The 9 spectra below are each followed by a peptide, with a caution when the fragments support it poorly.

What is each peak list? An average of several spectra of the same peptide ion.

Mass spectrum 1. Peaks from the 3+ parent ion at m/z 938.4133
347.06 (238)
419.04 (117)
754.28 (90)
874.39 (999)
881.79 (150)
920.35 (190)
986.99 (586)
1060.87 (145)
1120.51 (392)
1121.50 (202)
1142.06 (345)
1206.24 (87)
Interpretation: AIM(ox)AQYM(ox)PLDNQGEVPNHTHDEDR (strong)
Chemical formula: C116H177N35O43S2
Calculated mass: 2812.2181 Da
Peak identities: 986.99 [y(17) 2+] | 1120.51 [y(9)] | 1142.06 [y(19) 2+] | 1121.50 [y(9) M+1] | 920.35 [b(8)-H2O] | 881.79 [y(15) 2+] | 1060.87 [y(18) 2+] | 419.04 [y(3)] | 754.28 [y(6)-H2O] | 1206.24 [y(20) 2+]

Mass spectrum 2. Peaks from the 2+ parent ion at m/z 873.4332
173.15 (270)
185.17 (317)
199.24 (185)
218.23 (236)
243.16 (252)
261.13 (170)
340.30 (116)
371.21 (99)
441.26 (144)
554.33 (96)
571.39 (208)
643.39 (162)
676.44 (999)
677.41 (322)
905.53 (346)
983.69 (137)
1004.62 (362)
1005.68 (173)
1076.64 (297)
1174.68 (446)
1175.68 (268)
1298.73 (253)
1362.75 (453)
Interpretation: DDIEVVAVNDPFVDAK (strong)
Chemical formula: C77H120N18O28
Calculated mass: 1744.8519 Da
Peak identities: 676.44 [y(6)] | 1174.68 [y(11)] | 1004.62 [y(9)] | 905.53 [y(8)] | 677.41 [y(6) M+1] | 1175.68 [y(11) M+1] | 218.23 [y(2)] | 1005.68 [y(9) M+1] | 643.39 [a(6)] | 554.33 [b(5)-H2O]

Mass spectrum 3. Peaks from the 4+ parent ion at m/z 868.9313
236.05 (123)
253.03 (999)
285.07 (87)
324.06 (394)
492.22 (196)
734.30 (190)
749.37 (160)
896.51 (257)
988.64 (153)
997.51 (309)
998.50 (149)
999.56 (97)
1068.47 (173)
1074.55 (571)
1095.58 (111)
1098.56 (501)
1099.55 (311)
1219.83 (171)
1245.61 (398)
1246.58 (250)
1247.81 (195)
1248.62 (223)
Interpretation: DHASVQINIGHLDANGLYDGHFTTFALSGFVR (strong)
Chemical formula: C156H230N44O47
Calculated mass: 3471.6960 Da
Taxon: Zea mays
Peak identities: 253.03 [b(2)] | 1074.55 [y(30) 3+] | 1098.56 [y(10)] | 1245.61 [y(11)] | 324.06 [b(3)] | 1099.55 [y(10) M+1] | 997.51 [y(9)] | 896.51 [y(8)] | 1246.58 [y(11) M+1] | 492.22 [b(5)-H2O] | 734.30 [b(7)-NH3] | 1068.47 [y(30)-H2O 3+ or y(30)-NH3 3+] | 1219.83 [y(22) 2+] | 749.37 [y(7)] | 988.64 [y(27) 3+] | 998.50 [y(9) M+1] | 236.05 [b(2)-NH3]

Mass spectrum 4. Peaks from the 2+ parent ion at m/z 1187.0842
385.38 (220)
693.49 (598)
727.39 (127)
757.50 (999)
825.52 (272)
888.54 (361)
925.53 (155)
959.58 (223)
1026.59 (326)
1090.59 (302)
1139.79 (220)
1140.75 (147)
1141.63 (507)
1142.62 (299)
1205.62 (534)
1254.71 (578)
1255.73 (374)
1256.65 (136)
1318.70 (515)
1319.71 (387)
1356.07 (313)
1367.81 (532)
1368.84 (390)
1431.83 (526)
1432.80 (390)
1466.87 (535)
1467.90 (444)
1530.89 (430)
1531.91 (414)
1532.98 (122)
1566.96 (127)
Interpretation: ETSPQNSVVIIDMAMPM(ox)QPLR (strong); alternatively ETSPQNSVVIIDMAM(ox)PMQPLR (very weak)
Chemical formula: C100H169N27O33S3
Calculated mass: 2372.1538 Da
Peak identities (top candidate): 757.50 [y(6)] | 1205.62 [y(10)] | 1431.83 [y(12)] | 1318.70 [y(11)] | 1530.89 [y(13)] | 1531.91 [y(13) M+1] | 1432.80 [y(12) M+1] | 1319.71 [y(11) M+1] | 888.54 [y(7)] | 1090.59 [y(9)] | 825.52 [b(8)-H2O] | 959.58 [y(8)] | 385.38 [y(3)] | 925.53 [b(9)-NH3] | 727.39 [b(7)-NH3]

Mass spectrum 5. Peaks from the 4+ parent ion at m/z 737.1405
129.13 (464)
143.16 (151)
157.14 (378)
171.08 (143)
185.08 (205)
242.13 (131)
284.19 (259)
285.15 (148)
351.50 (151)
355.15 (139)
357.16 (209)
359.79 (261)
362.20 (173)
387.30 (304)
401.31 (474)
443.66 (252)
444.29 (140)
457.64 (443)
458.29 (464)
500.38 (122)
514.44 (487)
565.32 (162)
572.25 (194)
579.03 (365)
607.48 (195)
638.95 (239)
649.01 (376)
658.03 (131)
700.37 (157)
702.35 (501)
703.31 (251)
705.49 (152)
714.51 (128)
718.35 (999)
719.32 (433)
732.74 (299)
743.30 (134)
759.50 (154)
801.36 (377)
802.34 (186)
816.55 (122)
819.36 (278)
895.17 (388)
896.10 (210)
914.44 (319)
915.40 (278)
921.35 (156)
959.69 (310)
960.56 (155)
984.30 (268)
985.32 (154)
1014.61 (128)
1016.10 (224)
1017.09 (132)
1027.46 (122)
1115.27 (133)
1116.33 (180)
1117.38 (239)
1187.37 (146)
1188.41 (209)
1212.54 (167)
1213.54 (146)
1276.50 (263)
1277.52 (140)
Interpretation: ALNEHHVLLEGTLLKPN(deam)M(ox)VTPGSDSKK (very strong)
Chemical formula: C128H213N35O42S
Calculated mass: 2944.5328 Da
Taxon: Zea mays
Peak identities: 718.35 [y(7)] | 702.35 [b(6)] | 514.44 [b(9) 2+ or b(14) 3+] | 401.31 [b(7) 2+] | 129.13 [y(1)-H2O] | 457.64 [b(8) 2+] | 719.32 [y(7) M+1] | 895.17 [y(17) 2+] | 157.14 [a(2)] | 801.36 [b(7)] | 579.03 [b(10) 2+] | 914.44 [b(8)] | 959.69 [y(18) 2+] | 732.74 [precursor-H2O 4+] | 819.36 [y(8)] | 359.79 [y(7) 2+] | 185.08 [b(2)] | 607.48 [b(11) 2+] | 362.20 [y(3)] | 565.32 [b(5)] | 700.37 [y(7)-H2O] | 921.35 [y(25) 3+] | 705.49 [b(13)-H2O 2+] | 658.03 [b(12) 2+] | 1014.61 [b(18) 2+] | 714.51 [b(13) 2+] | 816.55 [y(15) 2+] | 1027.46 [b(9)]

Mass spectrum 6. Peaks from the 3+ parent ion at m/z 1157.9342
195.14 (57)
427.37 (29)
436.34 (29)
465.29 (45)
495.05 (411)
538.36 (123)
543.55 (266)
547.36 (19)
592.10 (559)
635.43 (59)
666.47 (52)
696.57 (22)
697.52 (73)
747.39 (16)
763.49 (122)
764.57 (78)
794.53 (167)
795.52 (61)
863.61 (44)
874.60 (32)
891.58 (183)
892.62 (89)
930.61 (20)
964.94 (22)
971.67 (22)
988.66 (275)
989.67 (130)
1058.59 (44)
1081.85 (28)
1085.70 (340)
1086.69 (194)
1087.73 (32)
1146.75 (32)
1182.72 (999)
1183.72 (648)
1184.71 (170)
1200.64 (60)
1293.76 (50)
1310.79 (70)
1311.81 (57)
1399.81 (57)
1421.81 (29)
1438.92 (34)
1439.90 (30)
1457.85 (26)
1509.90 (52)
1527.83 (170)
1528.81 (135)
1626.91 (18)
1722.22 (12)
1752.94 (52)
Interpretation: AQHQEAPAPQAAQAQPQPLAQQPPPPPPPAGLSR (very strong)
Chemical formula: C153H239N47O46
Calculated mass: 3470.7807 Da
Peak identities: 1182.72 [y(12)] | 1183.72 [y(12) M+1] | 592.10 [y(12) 2+] | 495.05 [y(10) 2+] | 1085.70 [y(11)] | 988.66 [y(10)] | 543.55 [y(11) 2+] | 1086.69 [y(11) M+1] | 891.58 [y(9)] | 1527.83 [b(15)] | 794.53 [y(8)] | 1528.81 [b(15) M+1] | 989.67 [y(10) M+1] | 892.62 [y(9) M+1] | 697.52 [y(7)] | 1310.79 [y(13)] | 795.52 [y(8) M+1] | 1200.64 [b(12)] | 1311.81 [y(13) M+1] | 1399.81 [b(14)] | 1509.90 [y(15)] | 1752.94 [b(17)] | 1293.76 [y(13)-NH3] | 465.29 [b(4)] | 1058.59 [b(10)] | 1438.92 [y(14)] | 874.60 [y(9)-NH3] | 1421.81 [y(14)-NH3] | 1081.85 [b(21) 2+] | 971.67 [y(10)-NH3] | 930.61 [b(9)]

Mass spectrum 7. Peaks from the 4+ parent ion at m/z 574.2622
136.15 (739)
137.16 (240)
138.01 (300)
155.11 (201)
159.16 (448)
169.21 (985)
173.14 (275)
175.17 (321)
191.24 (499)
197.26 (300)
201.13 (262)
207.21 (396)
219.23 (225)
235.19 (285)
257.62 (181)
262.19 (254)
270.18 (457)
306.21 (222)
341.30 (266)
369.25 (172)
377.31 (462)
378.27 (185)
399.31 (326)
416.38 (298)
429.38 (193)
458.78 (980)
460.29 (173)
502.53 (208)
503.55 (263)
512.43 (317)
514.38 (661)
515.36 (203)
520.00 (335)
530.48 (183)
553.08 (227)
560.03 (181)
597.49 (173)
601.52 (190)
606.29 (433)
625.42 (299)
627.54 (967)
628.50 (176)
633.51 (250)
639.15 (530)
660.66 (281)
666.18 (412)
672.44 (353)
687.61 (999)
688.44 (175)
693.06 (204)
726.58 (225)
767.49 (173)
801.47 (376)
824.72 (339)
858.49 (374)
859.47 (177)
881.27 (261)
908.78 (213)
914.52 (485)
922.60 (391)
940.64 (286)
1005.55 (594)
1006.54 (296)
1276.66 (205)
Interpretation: FAPVAGYHWFDGDGM(ox)IHAMR (very strong)
Chemical formula: C105H144N28O27S2
Calculated mass: 2293.0197 Da
Peak identities: 627.54 [y(5)] | 136.15 [imm Y] | 514.38 [y(4)] | 191.24 [a(2)] | 377.31 [y(3)] | 159.16 [imm W] | 175.17 [y(1)] | 416.38 [y(7) 2+] | 940.64 [y(16) 2+] | 660.66 [y(17) 3+] | 201.13 [b(2)-H2O] | 633.51 [y(11) 2+] | 219.23 [b(2)] | 726.58 [y(12) 2+] | 306.21 [y(2)] | 502.53 [y(9) 2+] | 693.06 [y(18) 3+] | 515.36 [y(4) M+1] | 530.48 [y(13) 3+] | 560.03 [y(10) 2+] | 628.50 [y(5) M+1]

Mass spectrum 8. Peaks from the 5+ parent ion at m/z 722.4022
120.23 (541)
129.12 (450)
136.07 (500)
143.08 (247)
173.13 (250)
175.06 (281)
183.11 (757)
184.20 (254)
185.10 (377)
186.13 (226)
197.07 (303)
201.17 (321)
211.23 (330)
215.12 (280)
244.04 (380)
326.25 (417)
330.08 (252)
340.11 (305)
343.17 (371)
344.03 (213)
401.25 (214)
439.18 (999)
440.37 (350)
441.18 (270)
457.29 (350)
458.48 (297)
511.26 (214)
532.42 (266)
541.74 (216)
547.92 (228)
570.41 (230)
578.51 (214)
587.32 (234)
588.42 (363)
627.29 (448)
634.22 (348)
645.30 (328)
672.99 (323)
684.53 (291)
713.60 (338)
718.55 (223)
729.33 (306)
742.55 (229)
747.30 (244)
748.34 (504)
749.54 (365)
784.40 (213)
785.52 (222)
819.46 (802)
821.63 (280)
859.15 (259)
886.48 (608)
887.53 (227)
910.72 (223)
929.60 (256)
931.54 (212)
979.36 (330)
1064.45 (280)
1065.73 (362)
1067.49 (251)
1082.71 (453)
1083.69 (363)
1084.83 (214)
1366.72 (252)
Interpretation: DSHVPVLAPLPIGFAVFMVHLATIPVTGTGINPAR (strong)
Chemical formula: C168H267N43O43S
Calculated mass: 3606.9749 Da
Peak identities: 439.18 [b(4)] | 819.46 [b(8)] | 886.48 [y(9)] | 120.23 [imm F] | 748.34 [b(7)] | 1082.71 [y(11)] | 627.29 [y(6)] | 185.10 [b(2)-H2O] | 343.17 [y(3)] | 1083.69 [y(11) M+1] | 440.37 [b(4) M+1] | 457.29 [y(4)] | 340.11 [b(3)] | 684.53 [y(14) 2+] | 175.06 [y(1) or a(2)] | 859.15 [y(17) 2+] | 570.41 [y(5)] | 887.53 [y(9) M+1] | 785.52 [y(8)] | 541.74 [y(11) 2+]

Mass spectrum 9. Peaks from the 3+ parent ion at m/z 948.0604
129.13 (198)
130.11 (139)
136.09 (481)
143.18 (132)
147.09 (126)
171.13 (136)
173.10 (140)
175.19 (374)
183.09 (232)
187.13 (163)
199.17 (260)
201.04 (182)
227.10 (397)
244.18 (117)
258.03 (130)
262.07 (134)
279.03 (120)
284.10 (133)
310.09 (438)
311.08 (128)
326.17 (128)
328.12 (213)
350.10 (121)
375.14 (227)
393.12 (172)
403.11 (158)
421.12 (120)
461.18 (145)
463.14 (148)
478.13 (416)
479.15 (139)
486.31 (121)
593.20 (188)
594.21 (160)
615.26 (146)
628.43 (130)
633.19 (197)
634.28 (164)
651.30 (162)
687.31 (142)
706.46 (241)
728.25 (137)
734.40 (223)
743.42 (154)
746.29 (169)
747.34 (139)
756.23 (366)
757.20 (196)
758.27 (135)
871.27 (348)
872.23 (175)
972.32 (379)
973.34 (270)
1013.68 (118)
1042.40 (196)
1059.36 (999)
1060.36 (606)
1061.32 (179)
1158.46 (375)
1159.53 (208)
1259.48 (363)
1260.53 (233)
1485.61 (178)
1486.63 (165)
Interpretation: EAGYETIMM(ox)NSNPETVSTDYDTSDR (moderate); alternatively EAGYETIM(ox)MNSNPETVSTDYDTSDR (very weak)
Peak identities (top candidate): 1059.36 [y(9)] | 1060.36 [y(9) M+1] | 136.09 [imm Y] | 478.13 [y(4)] | 972.32 [y(8)] | 1158.46 [y(10)] | 175.19 [y(1)] | 756.23 [y(6)] | 1259.48 [y(11)] | 871.27 [y(7)] | 973.34 [y(8) M+1] | 1260.53 [y(11) M+1] | 183.09 [b(2)-H2O] | 734.40 [y(13)-H2O 2+] | 1159.53 [y(10) M+1] | 633.19 [b(6)-H2O] | 757.20 [y(6) M+1] | 1042.40 [b(9)] | 593.20 [y(5)] | 201.04 [b(2)] | 1485.61 [y(13)] | 872.23 [y(7) M+1] | 393.12 [a(4)] | 746.29 [b(7)-H2O] | 1486.63 [y(13) M+1] | 651.30 [b(6)] | 403.11 [b(4)-H2O] | 743.42 [y(13) 2+] | 461.18 [y(4)-NH3] | 173.10 [a(2)] | 479.15 [y(4) M+1] | 728.25 [b(13) 2+] | 258.03 [b(3)] | 421.12 [b(4)]

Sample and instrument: Taxon: Zea mays. The fragments were produced by HCD. The fragment scans are low resolution (about ±0.5 m/z).